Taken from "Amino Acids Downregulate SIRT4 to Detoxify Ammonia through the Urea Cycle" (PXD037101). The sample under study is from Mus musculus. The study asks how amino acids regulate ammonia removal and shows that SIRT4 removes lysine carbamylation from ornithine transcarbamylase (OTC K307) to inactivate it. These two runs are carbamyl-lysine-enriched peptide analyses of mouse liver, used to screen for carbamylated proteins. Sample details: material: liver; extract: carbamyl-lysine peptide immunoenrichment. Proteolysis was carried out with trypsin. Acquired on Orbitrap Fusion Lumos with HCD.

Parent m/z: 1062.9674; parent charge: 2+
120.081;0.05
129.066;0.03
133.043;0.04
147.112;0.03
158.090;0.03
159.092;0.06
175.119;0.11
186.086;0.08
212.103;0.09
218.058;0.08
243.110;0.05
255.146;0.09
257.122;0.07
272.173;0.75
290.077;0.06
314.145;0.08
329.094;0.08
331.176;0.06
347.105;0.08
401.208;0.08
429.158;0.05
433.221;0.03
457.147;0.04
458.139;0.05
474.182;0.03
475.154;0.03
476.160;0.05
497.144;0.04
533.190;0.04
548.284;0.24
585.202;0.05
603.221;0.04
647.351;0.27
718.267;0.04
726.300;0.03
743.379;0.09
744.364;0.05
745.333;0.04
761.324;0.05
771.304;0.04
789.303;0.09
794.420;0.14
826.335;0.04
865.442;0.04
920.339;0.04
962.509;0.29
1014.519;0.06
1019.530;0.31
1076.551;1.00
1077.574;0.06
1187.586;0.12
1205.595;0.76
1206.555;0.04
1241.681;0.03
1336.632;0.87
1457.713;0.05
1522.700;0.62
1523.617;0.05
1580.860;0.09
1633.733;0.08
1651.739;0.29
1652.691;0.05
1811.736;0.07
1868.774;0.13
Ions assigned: y1 +R (175.119) | y2 +P (272.173) | y3 +E (401.208) | y4 +F (548.284) | y5 +V (647.351) | y6 +F (794.420) | y7 +A (865.442) | y8 +P (962.509) | y9 +G (1019.530) | y10 +G (1076.551) | y11 +E (1205.595) | y12 +M (1336.632) | y13 +W (1522.700) | y14 +E (1651.739) | b2 +AG (129.066) | b3 +Q (257.122) | b4 +G (314.145) | b5 +C(cam) (474.182) | b6 +E (603.221) | b7 +W (789.303) | b8 +M (920.339) | y1-NH3 (158.090) | y2-NH3 (255.146) | y11-H2O (1187.586) | y14-H2O (1633.733) | b5-NH3 (457.147) | b6-H2O (585.202) | internal GQ (186.086) | internal GGP (212.103) | internal GC(cam) (218.058) | internal GQG (243.110) | internal C(cam)EW (476.160) | immonium F (120.081) | immonium C(cam) (133.043) | immonium W (159.092)
Rank 1: AGQGC(cam)EWMEGGPAFVFEPR [99%]
PTMs: carbamidomethylation on C5; Theoretical neutral mass: 2123.9193 Da; Precursor error: +0.4 ppm; Observed mass: 2123.920 Da